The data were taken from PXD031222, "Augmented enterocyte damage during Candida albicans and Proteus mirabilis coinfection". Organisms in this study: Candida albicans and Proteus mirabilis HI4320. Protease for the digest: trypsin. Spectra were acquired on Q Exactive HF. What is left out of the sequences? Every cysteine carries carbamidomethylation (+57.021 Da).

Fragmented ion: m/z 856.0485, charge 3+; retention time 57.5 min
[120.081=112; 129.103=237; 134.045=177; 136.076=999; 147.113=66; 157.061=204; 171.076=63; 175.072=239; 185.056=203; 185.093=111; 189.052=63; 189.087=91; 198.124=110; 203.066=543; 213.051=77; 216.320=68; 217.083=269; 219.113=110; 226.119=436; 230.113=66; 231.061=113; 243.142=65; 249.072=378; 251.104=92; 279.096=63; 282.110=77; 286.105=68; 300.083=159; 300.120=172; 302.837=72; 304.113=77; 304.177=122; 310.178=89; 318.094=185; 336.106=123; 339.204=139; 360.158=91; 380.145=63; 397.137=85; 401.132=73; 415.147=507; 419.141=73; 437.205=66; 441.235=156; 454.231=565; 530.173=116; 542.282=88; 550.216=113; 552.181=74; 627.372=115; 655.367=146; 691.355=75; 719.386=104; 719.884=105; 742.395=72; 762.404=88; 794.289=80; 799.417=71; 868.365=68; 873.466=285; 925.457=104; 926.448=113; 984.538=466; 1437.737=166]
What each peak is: 120.08 imm F; 134.05 y1; 136.08 imm Y; 231.06 y2-H2O; 249.07 y2; 282.11 internal DPS-H2O; 286.11 internal TDS-H2O; 300.12 internal DPS; 304.11 internal TDS; 304.18 b2; 318.09 y3-H2O; 336.11 y3; 339.20 internal PQL; 380.15 internal DYT; 415.15 internal DPSD; 419.14 internal TDSD; 441.24 b3; 454.23 internal PQLD; 542.28 b4; 552.18 y5; 627.37 a5; 655.37 b5; 719.39 b13^2+; 719.88 b13^2+ iso1; 742.40 b6; 799.42 b7; 926.45 b17^2+; 984.54 b9; 1437.74 b13
Proposed peptides:
- RFHTLSGGKPQLDPSDDYTDSDD 99%
Chemical formula: C108H160N30O43; Precursor error: -0.7 ppm; Bond coverage: 13 of 22; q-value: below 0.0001; Protein: Macrodomain Ori protein (PMI3296, B4F1T7); Protein positions: 90-112; Taxon: Proteus mirabilis